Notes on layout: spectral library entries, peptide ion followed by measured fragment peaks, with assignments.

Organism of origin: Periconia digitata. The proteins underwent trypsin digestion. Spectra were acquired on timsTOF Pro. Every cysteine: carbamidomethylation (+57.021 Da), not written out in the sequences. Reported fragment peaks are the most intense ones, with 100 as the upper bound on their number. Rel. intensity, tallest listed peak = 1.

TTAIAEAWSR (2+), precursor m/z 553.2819
238.114  0.01
256.128  0.09 "b3-H2O"
269.655  0.01
272.147  0.02
274.142  0.02 "b3"
302.108  0.01
327.160  0.03
345.171  0.03
359.227  0.04 "a4"
360.677  0.01
378.156  0.02
387.221  0.04 "b4"
413.734  0.02
416.720  0.04 "y7++"
421.714  0.01
428.225  0.01
430.255  0.02
431.234  0.02
448.225  0.11 "y3"
458.251  0.01
464.717  0.01
471.231  0.01
476.266  0.01
480.257  0.01
502.759  0.03 "y9++"
505.225  0.02
512.238  0.02
519.262  0.14 "y4"
528.241  0.01
535.258  0.01
540.967  0.01
547.279  0.01
551.274  0.04
587.272  0.01
625.324  0.01
629.324  0.02
642.352  0.02
648.306  0.45 "y5"
658.319  0.02
691.340  0.03
702.318  0.01 "y6-NH3"
716.389  0.02
718.975  0.01
719.343  1.00 "y6"
727.404  0.02
729.402  0.01
744.388  0.01
751.403  0.01
758.348  0.01
772.423  0.01
803.423  0.09
804.440  0.01
805.409  0.02
825.376  0.01
829.389  0.04
830.411  0.01
832.427  0.38 "y7"
835.427  0.03
846.454  0.01
847.296  0.01
855.494  0.02
862.449  0.03
881.423  0.02
892.461  0.02
897.524  0.01
903.463  0.75 "y8"
925.514  0.04
958.460  0.02
979.428  0.02
995.448  0.01
1004.512  0.07 "y9"
1043.518  0.05
1087.527  0.08
1105.526  0.08
1108.580  0.03
Certainty: 0.99

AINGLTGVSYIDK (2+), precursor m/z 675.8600
209.088  0.01
262.131  0.01
268.127  0.01
285.149  0.04
310.183  0.02
313.150  0.03
326.200  0.02
356.192  0.07 "b4"
373.224  0.01
375.218  0.05 "y3"
395.196  0.02
424.248  0.02
439.235  0.02
441.269  0.07
443.215  0.01
451.259  0.01 "b5-H2O"
462.246  0.02
469.272  0.02 "b5"
500.283  0.01
509.236  0.02
525.269  0.01
531.775  0.01
536.767  0.01
538.281  0.06 "y4"
542.302  0.04
552.313  0.02 "b6-H2O"
553.309  0.03
557.771  0.02
570.319  0.05 "b6"
574.792  0.12 "y11-H2O++"
596.295  0.02
599.309  0.03
604.305  0.02
621.322  0.02
625.316  0.24 "y5"
627.325  0.05
629.322  0.01
631.330  0.02
640.343  0.01 "y12++"
666.849  0.03
681.383  0.01
701.330  0.02
705.434  0.01
708.397  0.03 "b8-H2O"
710.376  0.01
724.384  0.06 "y6"
726.387  0.04
736.336  0.03
771.402  0.01
773.368  0.02
781.306  0.01
781.405  0.45 "y7"
791.401  0.01
795.439  0.01 "b9-H2O"
819.479  0.01
842.420  0.02
851.418  0.01
872.530  0.01
881.980  0.01
882.449  1.00 "y8"
905.466  0.03
939.552  0.03
958.498  0.03 "b10-H2O"
959.501  0.03 "b10-H2O 13C"
987.486  0.01
995.536  0.19 "y9"
1034.545  0.02 "y10-H2O"
1052.555  0.26 "y10"
1054.559  0.04
1062.559  0.01
1063.547  0.04
1072.545  0.02
1089.588  0.01 "b11"
1131.540  0.09
1132.564  0.05
1149.571  0.16 "y11-NH3"
1166.599  0.49 "y11"
1177.577  0.02
1188.594  0.01
1289.662  0.02
1291.668  0.01
1315.667  0.01
1333.693  0.16
1351.714  0.14
Certainty: 0.99

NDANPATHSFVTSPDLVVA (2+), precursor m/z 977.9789
300.114  0.02 "int(SPD)"
415.153  0.02 "b4"
425.234  0.03 "int(PDLV)"
500.231  0.01
512.264  0.03
514.245  0.01
524.312  0.04
525.305  0.02
558.271  0.01
585.313  0.02
595.304  0.02
613.340  0.25
617.327  0.01
684.290  0.01 "b7"
695.352  0.02
700.381  0.08 "y7"
712.374  0.05
770.390  0.01
778.341  0.02
801.427  0.05 "y8"
803.309  0.01
811.378  0.02
820.379  0.12
826.887  0.02
842.397  0.01
859.407  0.01
875.409  0.04 "b17-NH3++"
889.960  0.02
900.500  0.02 "y9"
914.426  0.02
924.955  0.03
926.452  0.01
927.615  0.01
960.377  0.01
960.968  0.02
979.989  0.05
984.516  0.01
1027.459  0.02
1032.503  0.01
1037.415  0.01
1045.593  0.01
1055.449  0.02 "b10"
1057.452  0.02
1154.514  0.14 "b11"
1221.700  0.03
1237.582  0.02
1255.560  0.12 "b12"
1299.570  0.01
1324.672  0.09
1325.604  0.01
1326.578  0.01
1342.597  0.13 "b13"
1398.689  0.01
1454.714  0.02
1462.650  0.02
1466.645  0.02
1542.705  0.03
1554.671  0.14 "b15"
1563.685  0.03
1640.764  0.05
1649.750  0.09 "b16-H2O"
1667.754  0.65 "b16"
1738.834  0.06 "a17"
1748.807  0.17 "b17-H2O"
1766.816  1.00 "b17"
1837.908  0.03
1865.889  0.51 "b18"
1937.933  0.03
1954.034  0.50
1955.945  0.15
1958.887  0.03
Certainty: 0.99

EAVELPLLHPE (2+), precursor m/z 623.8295
181.121  0.01
215.134  0.01
282.146  0.03 "b3-H2O"
353.195  0.01 "y6++"
380.190  0.01
382.166  0.02 "y3"
401.162  0.01
408.217  0.01
411.180  0.14 "b4-H2O"
415.254  0.03
425.193  0.03
429.190  0.06 "b4"
443.226  0.02
461.282  0.10 "int(PLLH)"
464.200  0.02
465.224  0.01
469.265  0.01
478.262  0.01
489.279  0.01
495.248  0.04 "y4"
497.268  0.05
511.293  0.02
524.281  0.07
530.335  0.01
542.275  0.09 "b5"
545.232  0.01
559.285  0.03
560.310  0.01
574.366  0.01
575.363  0.02
577.275  0.02
584.751  0.02
607.294  0.04
610.335  0.02
611.200  0.01
650.347  0.01
687.367  0.02 "y6-H2O"
689.316  0.01
703.405  0.04
703.530  0.01
705.387  1.00 "y6"
712.395  0.01
767.425  0.03
772.449  0.07
777.460  0.01
785.317  0.02
802.473  0.02
818.355  0.03
818.471  0.33 "y7"
821.376  0.01
864.496  0.02
889.461  0.03
915.498  0.01
917.453  0.01
920.507  0.02
929.492  0.01 "y8-H2O"
936.458  0.01
947.514  0.36 "y8"
953.475  0.01
955.493  0.01
1005.474  0.05
1027.566  0.05
1046.578  0.08 "y9"
1116.480  0.01
1117.624  0.01 "y10"
1248.672  0.01
Certainty: 0.99